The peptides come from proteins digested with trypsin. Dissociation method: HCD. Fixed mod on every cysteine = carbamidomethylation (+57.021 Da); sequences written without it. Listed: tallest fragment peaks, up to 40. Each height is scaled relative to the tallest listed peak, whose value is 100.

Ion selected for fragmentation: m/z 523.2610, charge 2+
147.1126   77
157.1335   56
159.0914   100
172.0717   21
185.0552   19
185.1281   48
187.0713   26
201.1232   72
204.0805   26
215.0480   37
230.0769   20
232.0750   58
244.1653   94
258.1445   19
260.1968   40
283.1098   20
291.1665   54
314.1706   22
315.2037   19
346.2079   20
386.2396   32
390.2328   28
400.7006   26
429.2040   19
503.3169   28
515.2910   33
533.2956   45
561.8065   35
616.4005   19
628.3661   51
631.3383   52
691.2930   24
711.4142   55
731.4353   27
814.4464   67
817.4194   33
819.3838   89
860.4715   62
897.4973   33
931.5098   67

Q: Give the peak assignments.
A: 147.1126 (y1) | 159.0914 (Imm-W) | 204.0805 (a2) | 232.0750 (b2) | 244.1653 (y2) | 258.1445 (y5(2+)) | 315.2037 (y3) | 386.2396 (y4) | 628.3661 (y6) | 814.4464 (y7)

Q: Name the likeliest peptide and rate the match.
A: ACWLEAAPK, 0.99
Apparently also in the isolation window: IAEDILVSGK/2 at m/z 522.80, with 185.1281 (b2) | 291.1665 (y3) | 314.1706 (b3) | 390.2328 (y4) | 503.3169 (y5) | 616.4005 (y6) | 860.4715 (y8) | 931.5098 (y9)